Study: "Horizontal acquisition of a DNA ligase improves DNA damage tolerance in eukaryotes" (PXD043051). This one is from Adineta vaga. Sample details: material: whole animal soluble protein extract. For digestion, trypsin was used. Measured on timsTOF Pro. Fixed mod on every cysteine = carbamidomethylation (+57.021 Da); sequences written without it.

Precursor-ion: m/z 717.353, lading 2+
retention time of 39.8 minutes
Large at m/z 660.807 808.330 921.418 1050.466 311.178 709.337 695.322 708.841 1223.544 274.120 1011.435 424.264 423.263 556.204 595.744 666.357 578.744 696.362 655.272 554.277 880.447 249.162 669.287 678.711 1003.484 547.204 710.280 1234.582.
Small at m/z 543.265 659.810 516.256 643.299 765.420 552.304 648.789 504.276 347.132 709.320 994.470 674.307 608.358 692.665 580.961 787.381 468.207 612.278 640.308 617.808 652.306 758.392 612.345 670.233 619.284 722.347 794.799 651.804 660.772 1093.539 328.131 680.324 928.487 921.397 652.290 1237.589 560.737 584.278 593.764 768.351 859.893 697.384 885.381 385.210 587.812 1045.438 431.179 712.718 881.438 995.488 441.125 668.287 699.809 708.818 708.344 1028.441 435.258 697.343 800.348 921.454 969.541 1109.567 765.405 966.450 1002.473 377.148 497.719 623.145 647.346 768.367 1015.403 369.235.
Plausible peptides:
- LPNDNDVNEIYK (99%)
PTMs: none; Molecular formula: C62H96N16O23; Intensity explained: 30%; Backbone bonds with an ion: 8 of 11
Ions assigned:
* 423.263 = y3+
* 552.304 = y4+
* 556.204 = int(PNDND)
* 612.278 = y10++
* 651.804 = y11-H2O++
* 652.290 = y11-NH3++
* 652.306 = y11-H2O++ 13C
* 655.272 = int(PNDNDV)
* 660.807 = y11++
* 666.357 = y5+
* 669.287 = b6+
* 708.344 = precursor-H2O++
* 708.841 = precursor-NH3++
* 709.337 = precursor-NH3++ 13C
* 765.420 = y6+
* 768.351 = b7+
* 880.447 = y7+
* 994.470 = y8+
* 1011.435 = b9+
* 1223.544 = y10+